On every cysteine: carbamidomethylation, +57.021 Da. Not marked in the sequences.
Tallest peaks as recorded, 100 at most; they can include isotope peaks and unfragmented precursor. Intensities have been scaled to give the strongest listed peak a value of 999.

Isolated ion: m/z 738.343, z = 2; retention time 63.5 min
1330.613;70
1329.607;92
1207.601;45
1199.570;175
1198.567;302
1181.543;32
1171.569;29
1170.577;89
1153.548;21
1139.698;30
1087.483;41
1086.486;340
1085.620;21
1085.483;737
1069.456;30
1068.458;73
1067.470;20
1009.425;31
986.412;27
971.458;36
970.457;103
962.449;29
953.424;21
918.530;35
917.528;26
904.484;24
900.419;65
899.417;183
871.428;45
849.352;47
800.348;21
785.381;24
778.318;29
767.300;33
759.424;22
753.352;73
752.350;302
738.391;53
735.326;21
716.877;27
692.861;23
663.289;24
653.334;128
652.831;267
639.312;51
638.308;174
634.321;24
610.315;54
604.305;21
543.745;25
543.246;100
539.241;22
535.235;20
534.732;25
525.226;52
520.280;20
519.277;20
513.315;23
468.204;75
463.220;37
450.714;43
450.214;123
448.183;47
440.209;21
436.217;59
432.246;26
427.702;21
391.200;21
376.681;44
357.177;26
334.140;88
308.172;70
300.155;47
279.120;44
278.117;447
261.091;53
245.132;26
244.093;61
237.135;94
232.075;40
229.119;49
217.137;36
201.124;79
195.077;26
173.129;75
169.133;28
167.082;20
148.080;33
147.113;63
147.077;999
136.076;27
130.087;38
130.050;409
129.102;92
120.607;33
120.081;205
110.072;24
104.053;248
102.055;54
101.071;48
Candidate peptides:
#1 VHACGLNFADLMQ	high, 99%
Mods: only the fixed ones
Chemical formula: C63H98N18O19S2
Intensity explained: 79%
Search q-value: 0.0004
Protein match: Synaptic vesicle membrane protein VAT-1 homolog (LOC116295166, A0A6P8I1L8)
Peptide ends: one end was not made by the enzyme
Residues the ladder does not order: V1-H2
Identified fragments:
y1: 147.077
y2: 278.117
y3: 391.200
b2: 237.135
b3: 308.172
b4: 468.204
b5: 525.226
b6: 638.308
b7: 752.350
b7 2+: 376.681
b8: 899.417
b8 2+: 450.214
b9: 970.457
b10: 1085.483
b10 2+: 543.246
b11: 1198.567
b12: 1329.607
y1-NH3: 130.050
y2-NH3: 261.091
b7-NH3: 735.326
b9-NH3: 953.424
b10-H2O: 1067.470
b10-NH3: 1068.458
b10-NH3 2+: 534.732
b11-NH3: 1181.543
a4: 440.209
a6: 610.315
a8: 871.428
a11: 1170.577
DL-CO internal: 201.124
LM-CO internal: 217.137
DL internal: 229.119
AC internal: 232.075
LM internal: 245.132
ADL internal: 300.155
FAD internal: 334.140
NFAD internal: 448.183
Q immonium: 101.071
M immonium: 104.053
H immonium: 110.072
F immonium: 120.081
y1 isotope: 148.080
y2 isotope: 279.120
b8 2+ isotope: 450.714
b10-NH3 2+ isotope: 535.235
b10 2+ isotope: 543.745
b6 isotope: 639.312
b7 isotope: 753.352
b8 isotope: 900.419
b9 isotope: 971.458
b10-NH3 isotope: 1069.456
b10 isotope: 1086.486
b10 2nd isotope: 1087.483
b11 isotope: 1199.570
b12 isotope: 1330.613

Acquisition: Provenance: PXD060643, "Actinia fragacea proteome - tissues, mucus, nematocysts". Species sampled: Actinia fragacea. Conditions of this sample: extract: SDT buffer protein extract, trypsin digest. The peptides come from proteins digested with trypsin. Recorded with HCD fragmentation (instrument: Q Exactive HF).